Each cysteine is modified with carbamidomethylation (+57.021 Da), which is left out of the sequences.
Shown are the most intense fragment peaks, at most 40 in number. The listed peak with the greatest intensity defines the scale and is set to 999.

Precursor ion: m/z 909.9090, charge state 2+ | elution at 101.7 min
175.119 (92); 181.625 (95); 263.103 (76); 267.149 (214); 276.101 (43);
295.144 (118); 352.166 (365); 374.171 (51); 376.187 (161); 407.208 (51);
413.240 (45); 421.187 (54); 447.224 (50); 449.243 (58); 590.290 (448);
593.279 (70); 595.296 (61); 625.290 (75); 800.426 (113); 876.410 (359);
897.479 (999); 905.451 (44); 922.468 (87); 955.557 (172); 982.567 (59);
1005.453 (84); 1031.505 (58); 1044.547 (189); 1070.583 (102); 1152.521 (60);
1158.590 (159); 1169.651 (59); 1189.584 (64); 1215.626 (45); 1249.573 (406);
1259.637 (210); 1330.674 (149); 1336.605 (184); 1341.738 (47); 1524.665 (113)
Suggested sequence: FFGMSPFEPWTTEDK [high, 99%]
Chemical formula: C86H115N17O25S; Matched intensity: 36%; Bond coverage: 8 of 14; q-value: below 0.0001; Source protein: NADH dehydrogenase [ubiquinone] 1 alpha subcomplex subunit 9, mitochondrial (Ndufa9, G3GUK6); Neutral mass: 1817.803 Da; Order not fixed by the main ion series: P9-W10, T11-K15
Annotated peaks: 267.149 (a2), 276.101 (int GMS), 295.144 (b2), 352.166 (b3), 374.171 (int PFE), 593.279 (y5), 625.290 (y10(2+)), 876.410 (y7), 1005.453 (y8), 1152.521 (y9), 1249.573 (y10), 1336.605 (y11), 1524.665 (y13)
Apparently also in the isolation window: FDLLATNFPPLPGSSSR (2+), giving 175.119 (y1), 263.103 (b2), 376.187 (b3), 590.290 (y6), 800.426 (y8), 897.479 (y9), 922.468 (b8), 1044.547 (y10), 1158.590 (y11), 1259.637 (y12), 1330.674 (y13)

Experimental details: The material is from Cricetulus griseus. Cells treated briefly with cycloheximide, pelleted, RIPA lysis with sonication, semi-automated SP3 tryptic digestion; nano-LC C18 (50 cm PepMap) 140 min gradient, Orbitrap Eclipse positive-mode DDA with HCD, Orbitrap MS2. Sample details: strain: CHO-K1GS (non-antibody producing); material: cell pellet; medium: CD FortiCHO with 4 mM L-glutamine; treatment: cycloheximide before harvest; dose: 100 µg/ml for 5 min; time: 96 h (exponential phase). Proteolytic enzyme: trypsin. Measured on Orbitrap Eclipse (HCD).